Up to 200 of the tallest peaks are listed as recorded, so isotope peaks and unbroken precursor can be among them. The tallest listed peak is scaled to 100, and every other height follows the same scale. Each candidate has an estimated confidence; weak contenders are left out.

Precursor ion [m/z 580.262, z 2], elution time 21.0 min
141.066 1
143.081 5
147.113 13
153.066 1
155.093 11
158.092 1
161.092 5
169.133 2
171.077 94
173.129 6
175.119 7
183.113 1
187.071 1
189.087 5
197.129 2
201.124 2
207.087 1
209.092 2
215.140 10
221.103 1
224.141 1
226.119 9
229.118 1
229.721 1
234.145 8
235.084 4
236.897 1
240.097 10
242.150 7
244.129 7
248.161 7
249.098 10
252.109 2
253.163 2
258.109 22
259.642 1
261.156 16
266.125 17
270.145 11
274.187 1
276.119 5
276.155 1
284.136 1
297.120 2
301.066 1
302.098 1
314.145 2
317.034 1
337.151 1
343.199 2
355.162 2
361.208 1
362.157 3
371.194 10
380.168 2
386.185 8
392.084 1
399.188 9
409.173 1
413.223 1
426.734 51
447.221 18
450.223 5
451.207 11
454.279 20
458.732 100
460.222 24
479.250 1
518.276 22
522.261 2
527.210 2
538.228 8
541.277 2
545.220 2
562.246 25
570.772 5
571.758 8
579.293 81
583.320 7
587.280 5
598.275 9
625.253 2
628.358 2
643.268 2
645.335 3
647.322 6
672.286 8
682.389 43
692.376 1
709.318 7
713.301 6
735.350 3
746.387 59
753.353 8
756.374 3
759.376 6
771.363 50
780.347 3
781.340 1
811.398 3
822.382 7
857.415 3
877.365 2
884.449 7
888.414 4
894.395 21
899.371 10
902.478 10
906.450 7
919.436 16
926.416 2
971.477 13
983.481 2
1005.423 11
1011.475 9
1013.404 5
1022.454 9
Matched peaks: y1 147.113, y2-NH3 244.129, b2-NH3 249.098, y2 261.156, b2 266.125, internal-N[+0.9840]GE 302.098, internal-QNA 314.145, y6++ 355.162, b3-H2O 362.157, b3 380.168, y4 447.221, b4 451.207, y5-NH3 545.220, y5 562.246, b5 598.275, y6 709.318, b6 713.301, y7 780.347, y8-NH3 877.365, y8 894.395, b8 899.371, y9-NH3 1005.423, b9 1013.404, y9 1022.454
Assignment: HQNAFN[+0.9840]GENK - 0.99
PTMs: deamidation on N6
Matched intensity: 19%
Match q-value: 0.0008
Stretches of unproven order: G7-E8

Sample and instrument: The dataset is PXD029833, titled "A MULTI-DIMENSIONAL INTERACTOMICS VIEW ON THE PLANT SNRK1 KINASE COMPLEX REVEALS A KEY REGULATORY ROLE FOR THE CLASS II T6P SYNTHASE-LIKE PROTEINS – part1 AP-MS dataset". organism=Arabidopsis thaliana. The proteins had been digested by trypsin.